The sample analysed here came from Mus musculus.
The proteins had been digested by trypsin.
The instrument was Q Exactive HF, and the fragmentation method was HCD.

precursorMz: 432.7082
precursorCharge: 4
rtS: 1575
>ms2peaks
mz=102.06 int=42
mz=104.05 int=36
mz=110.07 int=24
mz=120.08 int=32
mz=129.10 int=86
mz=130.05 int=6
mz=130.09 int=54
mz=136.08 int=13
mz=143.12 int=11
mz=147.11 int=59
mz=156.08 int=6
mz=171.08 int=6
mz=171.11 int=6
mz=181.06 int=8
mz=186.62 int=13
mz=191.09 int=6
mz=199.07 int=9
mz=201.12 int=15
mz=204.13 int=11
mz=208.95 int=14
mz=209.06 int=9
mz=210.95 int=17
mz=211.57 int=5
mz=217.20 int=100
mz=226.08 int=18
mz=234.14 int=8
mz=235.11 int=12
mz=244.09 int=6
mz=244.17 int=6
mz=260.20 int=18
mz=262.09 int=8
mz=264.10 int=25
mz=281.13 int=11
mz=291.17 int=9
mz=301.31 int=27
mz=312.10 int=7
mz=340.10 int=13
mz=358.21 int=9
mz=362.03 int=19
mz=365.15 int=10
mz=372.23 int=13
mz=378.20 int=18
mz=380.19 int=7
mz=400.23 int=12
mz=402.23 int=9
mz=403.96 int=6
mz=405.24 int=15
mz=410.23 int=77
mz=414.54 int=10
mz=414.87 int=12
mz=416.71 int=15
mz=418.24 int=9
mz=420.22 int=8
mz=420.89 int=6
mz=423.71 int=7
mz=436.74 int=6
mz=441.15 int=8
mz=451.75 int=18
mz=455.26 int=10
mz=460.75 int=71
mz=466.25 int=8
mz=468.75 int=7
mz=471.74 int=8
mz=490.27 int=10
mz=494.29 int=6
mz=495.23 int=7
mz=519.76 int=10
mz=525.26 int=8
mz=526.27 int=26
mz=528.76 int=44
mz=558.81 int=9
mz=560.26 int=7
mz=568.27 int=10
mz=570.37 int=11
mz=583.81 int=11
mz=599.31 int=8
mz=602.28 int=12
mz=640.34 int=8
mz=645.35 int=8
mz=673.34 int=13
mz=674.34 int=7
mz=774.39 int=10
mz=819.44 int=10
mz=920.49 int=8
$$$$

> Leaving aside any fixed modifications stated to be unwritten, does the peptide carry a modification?
Yes. Present: oxidation on M11.

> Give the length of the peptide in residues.
A total of 16 residues.

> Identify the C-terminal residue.
Residue: lysine (K).

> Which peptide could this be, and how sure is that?
SRGVEAARDNM[+15.9949]FSGSK (prob. 0.99)

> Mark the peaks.
102.06 -> Imm-E, 104.05 -> Imm-M, 120.08 -> Imm-F, 129.10 -> y1-H2O, 130.09 -> y1-NH3, 147.11 -> y1, 234.14 -> y2, 291.17 -> y3, 372.23 -> a4, 378.20 -> y4, 400.23 -> b4, 416.71 -> p-CH4SO^4, 471.74 -> b9^2, 519.76 -> b10-H2O^2, 525.26 -> y5, 528.76 -> b10^2, 602.28 -> b11^2

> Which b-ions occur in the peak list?
b4, b9, b10 and b11.

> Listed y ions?
y1, y2, y3, y4 and y5.